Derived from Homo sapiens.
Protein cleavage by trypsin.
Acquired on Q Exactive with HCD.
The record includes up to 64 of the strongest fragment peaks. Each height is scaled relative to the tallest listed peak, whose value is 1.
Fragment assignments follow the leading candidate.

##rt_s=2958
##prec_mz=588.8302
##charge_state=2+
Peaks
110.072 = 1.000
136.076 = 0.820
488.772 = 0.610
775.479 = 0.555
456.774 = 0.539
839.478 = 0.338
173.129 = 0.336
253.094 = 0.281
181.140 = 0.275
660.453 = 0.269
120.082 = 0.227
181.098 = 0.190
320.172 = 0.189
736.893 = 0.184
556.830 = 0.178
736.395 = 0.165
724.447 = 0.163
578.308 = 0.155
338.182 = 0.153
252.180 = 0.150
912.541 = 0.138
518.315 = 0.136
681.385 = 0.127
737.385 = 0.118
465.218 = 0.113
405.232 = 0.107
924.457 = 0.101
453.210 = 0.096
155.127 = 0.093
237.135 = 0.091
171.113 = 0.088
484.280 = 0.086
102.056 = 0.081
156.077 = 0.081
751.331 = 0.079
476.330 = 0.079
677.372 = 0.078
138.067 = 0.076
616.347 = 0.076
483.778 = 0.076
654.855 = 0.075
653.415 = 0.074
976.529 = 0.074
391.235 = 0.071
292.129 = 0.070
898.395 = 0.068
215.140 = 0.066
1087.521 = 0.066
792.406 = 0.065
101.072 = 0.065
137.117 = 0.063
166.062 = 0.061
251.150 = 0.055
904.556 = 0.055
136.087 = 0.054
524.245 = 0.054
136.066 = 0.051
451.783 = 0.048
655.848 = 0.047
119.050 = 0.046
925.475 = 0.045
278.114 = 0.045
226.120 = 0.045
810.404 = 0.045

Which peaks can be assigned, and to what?
181.140 y1; 653.415 y5; 724.447 y6; 839.478 y7; 976.529 y8; 488.772 y8²⁺; 338.182 b3; 453.210 b4; 524.245 b5; 476.330 y4-CH4SO; 660.453 y6-CH4SO; 775.479 y7-CH4SO; 912.541 y8-CH4SO; 456.774 y8-CH4SO²⁺; 320.172 b3-H2O; 173.129 a2; 556.830 precursor-CH4SO²⁺; 110.072 imm(H)

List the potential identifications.
SLHDAIM[Oxidation]IVR[Label:13C(6)]
Reliability: very strong, 99%

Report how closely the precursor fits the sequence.
The theoretical m/z is 588.8287, which gives an error of +2.6 ppm.

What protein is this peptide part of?
T-complex protein 1 subunit eta (CCT7, Q99832), residues 388 to 397.

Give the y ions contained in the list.
y1, y5, y6, y7 and y8.